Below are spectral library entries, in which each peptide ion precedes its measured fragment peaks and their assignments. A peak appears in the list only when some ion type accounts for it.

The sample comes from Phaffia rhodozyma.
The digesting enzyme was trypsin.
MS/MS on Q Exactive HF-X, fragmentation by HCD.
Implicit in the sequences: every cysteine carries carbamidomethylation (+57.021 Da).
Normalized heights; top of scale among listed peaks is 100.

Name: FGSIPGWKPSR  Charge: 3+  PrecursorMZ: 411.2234
120.081 100 immonium F
155.082 4 internal PG
159.092 12 immonium W
173.128 8 internal SI-CO
175.119 11 y1
177.102 9 a2
201.124 2 internal SI
205.097 7 b2
274.118 2 b3-H2O
292.129 3 b3
337.192 2 y5 2+
341.161 5 internal PGW
342.176 2 y3-NH3
359.203 19 y3
365.703 4 y6 2+
372.204 6 internal GWK
414.229 74 y7 2+
470.771 2 y8 2+
487.298 7 y4
542.798 6 y10 2+
673.377 4 y5
730.396 10 y6
827.452 32 y7
Est. probability: 99%

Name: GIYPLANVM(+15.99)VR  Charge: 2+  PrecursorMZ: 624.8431
136.076 100 immonium Y
143.118 17 a2
171.112 12 b2
175.119 10 y1
282.181 5 internal PLA
316.165 2 b3-H2O
334.176 4 b3
374.207 3 internal IYP
403.233 3 a4
421.221 5 y3
426.259 12 y8-CH4SO 2+
431.229 2 b4
458.257 60 y8 2+
507.789 3 y9-CH4SO 2+
520.290 4 y4
539.788 12 y9 2+
570.334 6 y5-CH4SO
634.333 17 y5
641.372 17 y6-CH4SO
705.371 47 y6
754.457 8 y7-CH4SO
818.454 23 y7
851.509 46 y8-CH4SO
915.508 50 y8
1078.561 3 y9
Est. probability: 99%

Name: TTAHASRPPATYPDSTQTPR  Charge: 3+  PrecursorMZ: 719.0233
110.072 25 immonium H
136.076 30 immonium Y
175.107 18 a2
175.118 15 y1
181.107 8 internal AH-CO
185.092 25 b2-H2O
189.086 8 internal ST
203.102 14 b2
209.103 23 internal AH
256.129 11 b3-H2O
383.201 12 a4
411.197 13 b4
451.222 41 y8 2+
482.234 16 b5
495.758 8 b10 2+
532.749 11 y9 2+
546.285 20 b11 2+
627.811 13 b12 2+
627.978 58 y17 3+
651.654 13 y18 3+
651.990 27 y18 3+ 13C
689.359 31 y6
707.348 8 b7-H2O
713.015 17 prec-H2O 3+
715.846 11 y13 2+
804.383 12 y7
837.415 30 y15 2+
837.916 38 y15 2+ 13C
872.933 100 y16 2+
901.436 55 y8
941.464 39 y17 2+
976.980 26 y18 2+
1254.613 13 b12
1430.682 9 y13
Est. probability: 99%

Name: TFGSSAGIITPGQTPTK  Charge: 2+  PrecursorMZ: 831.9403
120.081 17 immonium F
129.102 12 y1-H2O
147.113 16 y1
221.128 52 a2
249.123 30 b2
292.128 9 internal FGS
306.145 13 b3
345.213 35 y3
384.187 10 internal TPGQ
393.177 11 b4
446.261 13 y4
533.234 10 b6-H2O
590.256 17 b7-H2O
608.266 8 b7
703.340 19 b8-H2O
728.393 100 y7
829.439 53 y8
942.526 68 y9
1112.632 36 y11
1183.663 18 y12
1270.701 13 y13
1414.752 10 y15
Est. probability: 99%

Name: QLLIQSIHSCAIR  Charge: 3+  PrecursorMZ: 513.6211
110.071 78 immonium H
175.119 56 y1
214.155 49 a2
224.139 34 b2-H2O
225.123 19 b2-NH3
242.150 43 b2
295.144 21 y5-NH3 2+
337.222 15 b3-H2O
338.206 15 b3-NH3
355.233 13 b3
359.239 16 y3
363.178 28 y6-H2O 2+
372.184 85 y6 2+
472.241 46 y8 2+
507.617 55 prec-H2O 3+
507.950 59 prec-NH3 3+
519.267 21 y4
527.265 62 y9-H2O 2+
527.759 100 y9-NH3 2+
536.272 49 y9 2+
592.814 32 y10 2+
606.302 90 y5
649.353 24 y11 2+
665.395 14 b6-H2O
743.361 97 y6
856.444 20 y7
943.481 42 y8
1071.528 18 y9
Est. probability: 99%